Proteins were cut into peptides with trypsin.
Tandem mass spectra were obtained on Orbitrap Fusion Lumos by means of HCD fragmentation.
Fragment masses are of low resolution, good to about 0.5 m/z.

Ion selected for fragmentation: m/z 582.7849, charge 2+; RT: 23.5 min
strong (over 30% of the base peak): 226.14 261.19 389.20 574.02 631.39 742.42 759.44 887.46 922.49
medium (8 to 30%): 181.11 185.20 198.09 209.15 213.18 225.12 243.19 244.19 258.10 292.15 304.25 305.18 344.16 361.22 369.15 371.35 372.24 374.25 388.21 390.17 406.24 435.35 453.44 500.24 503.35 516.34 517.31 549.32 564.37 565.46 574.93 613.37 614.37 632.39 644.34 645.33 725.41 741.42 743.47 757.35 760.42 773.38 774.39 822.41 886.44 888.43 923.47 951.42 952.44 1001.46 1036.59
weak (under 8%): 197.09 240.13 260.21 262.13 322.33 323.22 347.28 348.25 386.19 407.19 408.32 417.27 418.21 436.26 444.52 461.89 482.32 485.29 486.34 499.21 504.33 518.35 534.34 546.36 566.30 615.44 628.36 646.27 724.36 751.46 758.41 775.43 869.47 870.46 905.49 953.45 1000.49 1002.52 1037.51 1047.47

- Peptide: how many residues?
  9 residues in total.

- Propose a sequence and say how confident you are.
  QNYQQEINK (confidence 0.99)

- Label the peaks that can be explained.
  y2 +NK 261.19, y3 +I 374.25, y4 +E 503.35, y5 +Q 631.39, y6 +Q 759.44, y7 +Y 922.49, y7^2+ 461.89, y8 +N 1036.59, b2 +QN 243.19, b3 +Y 406.24, b4 +Q 534.34, y4-18 485.29, y5-18 613.37, y5-17 614.37, y6-18 741.42, y6-17 742.42, y7-17 905.49, b2-18 225.12, b2-17 226.14, b3-18 388.21, b3-17 389.20, b4-18 516.34, b4-17 517.31, b5-18 644.34, b5-17 645.33, b6-18 773.38, b6-17 774.39, b7-18 886.44, b7-17 887.46, b8-18 1000.49, b8-17 1001.46, p-18^2+ 574.02, b3-17 13C 390.17, b3 13C 407.19, y4 13C 504.33, b4-17 13C 518.35, y5-17 13C 615.44, y5 13C 632.39, b5-17 13C 646.27, y6-17 13C 743.47, y6 13C 760.42, b6-17 13C 775.43, b7-17 13C 888.43, y7 13C 923.47, b8-17 13C 1002.52, y8 13C 1037.51

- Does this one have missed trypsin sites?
  No missed sites.

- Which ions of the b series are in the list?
  b2, b3 and b4.

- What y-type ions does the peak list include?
  y2, y3, y4, y5, y6, y7 and y8.